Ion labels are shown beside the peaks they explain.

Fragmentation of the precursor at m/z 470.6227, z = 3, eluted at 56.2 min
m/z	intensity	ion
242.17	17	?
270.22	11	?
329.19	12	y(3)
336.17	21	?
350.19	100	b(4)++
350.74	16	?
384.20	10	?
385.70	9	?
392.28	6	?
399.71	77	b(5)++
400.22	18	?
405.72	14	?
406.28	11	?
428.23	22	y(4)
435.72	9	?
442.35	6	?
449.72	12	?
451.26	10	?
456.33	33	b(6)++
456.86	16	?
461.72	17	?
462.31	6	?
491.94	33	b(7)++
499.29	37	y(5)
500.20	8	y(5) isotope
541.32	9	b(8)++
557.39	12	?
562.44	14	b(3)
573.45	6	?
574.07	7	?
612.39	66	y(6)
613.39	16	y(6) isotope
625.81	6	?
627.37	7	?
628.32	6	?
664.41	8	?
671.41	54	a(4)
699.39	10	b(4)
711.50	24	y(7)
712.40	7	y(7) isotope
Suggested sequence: [TMTpro]-VTGHVLAVGPR
Reliability: secure, 99%
Monoisotopic mass: 1408.8475 Da
Precursor mass error: -0.9 ppm
Cleavages seen: 6 of 10
Protein's organism: Streptomyces formicae

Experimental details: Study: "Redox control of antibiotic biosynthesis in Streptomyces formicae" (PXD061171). The sample originates from Streptomyces formicae. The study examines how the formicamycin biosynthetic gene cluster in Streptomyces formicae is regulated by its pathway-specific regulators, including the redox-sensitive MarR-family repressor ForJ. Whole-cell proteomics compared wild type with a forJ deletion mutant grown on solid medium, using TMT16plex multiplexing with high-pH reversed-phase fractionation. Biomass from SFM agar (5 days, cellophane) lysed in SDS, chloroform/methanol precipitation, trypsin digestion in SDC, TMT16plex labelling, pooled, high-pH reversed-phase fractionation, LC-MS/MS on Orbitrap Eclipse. Sample details: material: whole-cell biomass; medium: SFM agar; time: 5 days growth. Cleavage enzyme: trypsin. Setup: Orbitrap Eclipse, CID. MS2 resolution: low (0.5 m/z tolerance).